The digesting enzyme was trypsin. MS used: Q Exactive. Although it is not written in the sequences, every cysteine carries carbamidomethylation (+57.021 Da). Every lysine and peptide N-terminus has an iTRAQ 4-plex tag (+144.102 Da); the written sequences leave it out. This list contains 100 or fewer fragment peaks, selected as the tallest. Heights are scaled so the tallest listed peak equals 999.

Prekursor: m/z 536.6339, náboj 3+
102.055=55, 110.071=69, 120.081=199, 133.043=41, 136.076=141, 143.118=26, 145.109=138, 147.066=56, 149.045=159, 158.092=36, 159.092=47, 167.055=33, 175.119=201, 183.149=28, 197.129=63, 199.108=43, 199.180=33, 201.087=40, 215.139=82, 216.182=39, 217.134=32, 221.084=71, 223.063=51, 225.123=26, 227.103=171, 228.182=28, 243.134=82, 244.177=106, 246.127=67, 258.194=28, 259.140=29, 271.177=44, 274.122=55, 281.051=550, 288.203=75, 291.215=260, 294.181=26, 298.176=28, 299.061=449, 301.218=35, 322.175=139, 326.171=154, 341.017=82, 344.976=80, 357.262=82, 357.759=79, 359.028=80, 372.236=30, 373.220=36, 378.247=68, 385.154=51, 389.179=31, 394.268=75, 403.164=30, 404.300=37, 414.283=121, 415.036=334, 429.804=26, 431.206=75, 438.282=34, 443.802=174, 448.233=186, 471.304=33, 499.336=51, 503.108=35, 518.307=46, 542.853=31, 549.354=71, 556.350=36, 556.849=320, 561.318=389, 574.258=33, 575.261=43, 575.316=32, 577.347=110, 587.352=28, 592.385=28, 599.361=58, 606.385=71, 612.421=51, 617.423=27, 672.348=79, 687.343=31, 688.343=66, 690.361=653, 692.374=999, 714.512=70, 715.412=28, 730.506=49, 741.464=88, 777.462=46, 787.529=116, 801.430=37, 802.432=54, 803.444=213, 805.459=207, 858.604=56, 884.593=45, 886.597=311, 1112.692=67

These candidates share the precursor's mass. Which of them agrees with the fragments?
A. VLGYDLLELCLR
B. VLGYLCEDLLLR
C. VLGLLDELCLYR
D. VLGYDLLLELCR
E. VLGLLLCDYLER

A fits best.

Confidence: secure, 99%
Marked peaks:
imm. E	102.055
imm. C(cam)	133.043
imm. Y	136.076
cleaved tag	145.109
y1-NH3	158.092
y1	175.119
a1	216.182
b1	244.177
y2-NH3	271.177
y2	288.203
b2	357.262
int ELC-H2O	385.154
int ELC	403.164
b3	414.283
y3-NH3	431.206
y3	448.233
a4	549.354
y4	561.318
b4	577.347
y5-H2O	672.348
y5	690.361
b5	692.374
a6	777.462
y6	803.444
b6	805.459